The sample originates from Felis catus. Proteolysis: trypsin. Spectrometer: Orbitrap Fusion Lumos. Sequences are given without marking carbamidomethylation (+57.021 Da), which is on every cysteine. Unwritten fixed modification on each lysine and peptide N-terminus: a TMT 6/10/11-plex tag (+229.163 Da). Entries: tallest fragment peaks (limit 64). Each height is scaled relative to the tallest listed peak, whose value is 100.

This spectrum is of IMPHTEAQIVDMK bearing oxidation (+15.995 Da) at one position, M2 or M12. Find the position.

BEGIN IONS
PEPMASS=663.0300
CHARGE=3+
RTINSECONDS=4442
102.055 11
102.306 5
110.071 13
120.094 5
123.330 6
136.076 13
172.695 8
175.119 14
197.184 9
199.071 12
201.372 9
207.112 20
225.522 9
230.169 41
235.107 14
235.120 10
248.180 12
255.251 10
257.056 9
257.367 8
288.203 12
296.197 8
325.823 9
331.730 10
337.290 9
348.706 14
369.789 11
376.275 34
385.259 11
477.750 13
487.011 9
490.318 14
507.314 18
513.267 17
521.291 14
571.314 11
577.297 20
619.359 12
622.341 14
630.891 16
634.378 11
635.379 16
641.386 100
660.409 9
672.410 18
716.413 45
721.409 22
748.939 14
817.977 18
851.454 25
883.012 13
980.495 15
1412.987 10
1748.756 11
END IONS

The site is M2, and the peptide is written IM(+15.99)PHTEAQIVDMK. Ion(s) y2 at 507.314, b8(2+) at 577.297 and y4 at 721.409: match for M2, no match for M12.

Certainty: 0.99
Assigned peaks:
376.275: y1
507.314: y2
622.341: y3
721.409: y4
477.750: b6(2+)
513.267: b7(2+)
577.297: b8(2+)
102.055: Imm-E
110.071: Imm-H
230.169: cleaved tag